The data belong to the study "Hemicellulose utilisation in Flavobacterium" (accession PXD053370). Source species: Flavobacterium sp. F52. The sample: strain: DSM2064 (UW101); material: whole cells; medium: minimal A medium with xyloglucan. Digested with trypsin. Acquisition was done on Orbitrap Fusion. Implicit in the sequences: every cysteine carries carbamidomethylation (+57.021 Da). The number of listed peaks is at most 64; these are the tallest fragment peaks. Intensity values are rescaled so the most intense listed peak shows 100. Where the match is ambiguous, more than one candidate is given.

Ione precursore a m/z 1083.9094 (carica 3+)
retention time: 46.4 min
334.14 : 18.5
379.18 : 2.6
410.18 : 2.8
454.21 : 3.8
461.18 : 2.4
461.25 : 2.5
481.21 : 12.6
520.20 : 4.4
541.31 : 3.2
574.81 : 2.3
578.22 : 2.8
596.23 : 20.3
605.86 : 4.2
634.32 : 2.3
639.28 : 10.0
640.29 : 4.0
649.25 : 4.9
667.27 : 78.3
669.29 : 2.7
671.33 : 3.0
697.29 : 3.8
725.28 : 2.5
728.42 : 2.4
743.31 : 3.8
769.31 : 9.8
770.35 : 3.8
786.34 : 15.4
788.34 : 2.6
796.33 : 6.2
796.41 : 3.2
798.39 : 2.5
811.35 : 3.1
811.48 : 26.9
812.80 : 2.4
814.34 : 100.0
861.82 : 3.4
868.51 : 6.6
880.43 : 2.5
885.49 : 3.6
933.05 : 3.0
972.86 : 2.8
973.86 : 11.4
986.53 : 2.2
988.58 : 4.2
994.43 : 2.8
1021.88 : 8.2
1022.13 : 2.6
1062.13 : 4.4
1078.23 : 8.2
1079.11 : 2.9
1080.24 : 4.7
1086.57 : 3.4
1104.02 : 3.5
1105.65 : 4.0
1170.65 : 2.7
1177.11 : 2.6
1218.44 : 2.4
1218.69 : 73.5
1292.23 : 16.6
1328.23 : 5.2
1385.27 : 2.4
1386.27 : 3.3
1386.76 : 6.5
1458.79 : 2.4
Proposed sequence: DAFFDAFPESFLQIPTTLKPVPEAILNTK [probable]
Modified residues: none | Monoisotopic mass: 3248.7009 Da | Intensity explained: 74% | Observed mass: 3248.706 Da | Residues the ladder does not order: D1-A2, P8-E9, L12-I14, P15-K19, P20-V21, P22-K29
Fragment assignments:
y8 885.49
y10^2 541.31
y15^2 811.48
y18^2 988.58
y19^2 1062.13
y20^2 1105.65
y22^2 1218.69
y23^2 1292.23
y25^2 1385.27
y26^2 1458.79
y26^3 972.86
y27^3 1021.88
b3 334.14
b4 481.21
b5 596.23
b6 667.27
b7 814.34
b5-H2O 578.22
b6-H2O 649.25
b7-H2O 796.33
a6 639.28
a7 786.34
precursor-NH3^3 1078.23